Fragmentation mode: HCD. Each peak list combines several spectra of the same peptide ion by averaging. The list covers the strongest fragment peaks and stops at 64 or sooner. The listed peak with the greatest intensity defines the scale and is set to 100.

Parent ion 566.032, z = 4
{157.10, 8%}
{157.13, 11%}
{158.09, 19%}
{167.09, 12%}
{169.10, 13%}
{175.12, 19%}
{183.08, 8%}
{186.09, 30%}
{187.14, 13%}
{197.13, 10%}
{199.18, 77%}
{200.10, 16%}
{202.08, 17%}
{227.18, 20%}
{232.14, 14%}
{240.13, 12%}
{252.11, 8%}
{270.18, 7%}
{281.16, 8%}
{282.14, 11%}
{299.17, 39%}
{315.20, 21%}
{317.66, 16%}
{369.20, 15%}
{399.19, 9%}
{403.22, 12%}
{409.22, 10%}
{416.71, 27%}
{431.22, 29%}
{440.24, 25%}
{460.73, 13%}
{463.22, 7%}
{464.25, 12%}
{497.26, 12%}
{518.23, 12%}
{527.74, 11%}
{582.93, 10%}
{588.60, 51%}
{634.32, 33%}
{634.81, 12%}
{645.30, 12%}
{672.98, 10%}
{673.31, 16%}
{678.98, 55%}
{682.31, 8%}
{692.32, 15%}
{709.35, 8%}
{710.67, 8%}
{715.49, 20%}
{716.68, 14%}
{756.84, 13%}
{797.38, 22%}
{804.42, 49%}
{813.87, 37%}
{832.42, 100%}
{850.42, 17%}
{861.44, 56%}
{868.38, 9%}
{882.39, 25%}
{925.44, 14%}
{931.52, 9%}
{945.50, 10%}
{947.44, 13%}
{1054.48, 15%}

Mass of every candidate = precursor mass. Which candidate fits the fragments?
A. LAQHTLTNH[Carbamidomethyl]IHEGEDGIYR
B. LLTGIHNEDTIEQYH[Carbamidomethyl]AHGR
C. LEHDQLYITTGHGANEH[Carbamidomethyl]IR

Answer: B
Matched ions (b and y): 3 for A, 23 for B and 2 for C.

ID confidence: 0.98
Peaks accounted for: 158.09 is y1-NH3, 175.12 is y1, 199.18 is a2, 227.18 is b2, 232.14 is y2, 252.11 is internal HN, 317.66 is y5^2+, 369.20 is y3, 399.19 is y6^2+, 409.22 is internal TGIH, 431.22 is b8-NH3^2+, 440.24 is y4, 463.22 is y7^2+, 497.26 is b9^2+, 527.74 is y8^2+, 588.60 is y14^3+, 634.32 is y5, 634.81 is y10^2+, 645.30 is y16^3+, 678.98 is y17^3+, 692.32 is y11^2+, 716.68 is y18^3+, 756.84 is y12^2+, 797.38 is y6, 813.87 is y13^2+, 861.44 is b8-NH3, 882.39 is y14^2+, 925.44 is y7, 1054.48 is y8